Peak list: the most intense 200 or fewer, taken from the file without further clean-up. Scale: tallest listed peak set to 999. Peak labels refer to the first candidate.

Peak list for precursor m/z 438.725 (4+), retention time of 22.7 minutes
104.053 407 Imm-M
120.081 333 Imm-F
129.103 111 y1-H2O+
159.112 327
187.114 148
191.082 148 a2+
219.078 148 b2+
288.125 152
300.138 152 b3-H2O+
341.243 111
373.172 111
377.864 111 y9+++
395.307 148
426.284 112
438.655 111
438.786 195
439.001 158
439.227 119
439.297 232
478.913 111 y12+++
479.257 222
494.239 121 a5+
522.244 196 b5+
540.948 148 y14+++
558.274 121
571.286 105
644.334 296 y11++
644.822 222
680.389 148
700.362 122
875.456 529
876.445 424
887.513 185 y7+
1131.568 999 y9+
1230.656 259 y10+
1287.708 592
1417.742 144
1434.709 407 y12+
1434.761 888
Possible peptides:
1. MSVFGVDENNKIRDK - 0.98
Modified residues: none
Elemental formula: C74H122N22O25S
Theoretical neutral mass: 1750.8672 Da
Matched intensity: 43%
Cleavages seen: 7 of 14
Source protein: Major vault protein shoulder domain-containing protein (T265_16295, A0A074Z472)
Stretches of unproven order: D7-E8, N9-K15

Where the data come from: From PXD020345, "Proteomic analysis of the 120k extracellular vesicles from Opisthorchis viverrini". Source organism: Opisthorchis viverrini. Experimental condition: material: 120k extracellular vesicles from adult worm excretory/secretory products; medium: RPMI 1640 with 1% glucose; extract: surface peptides (trypsin shaving). Peptides were generated by digestion with trypsin. Source instrument: TripleTOF 6600.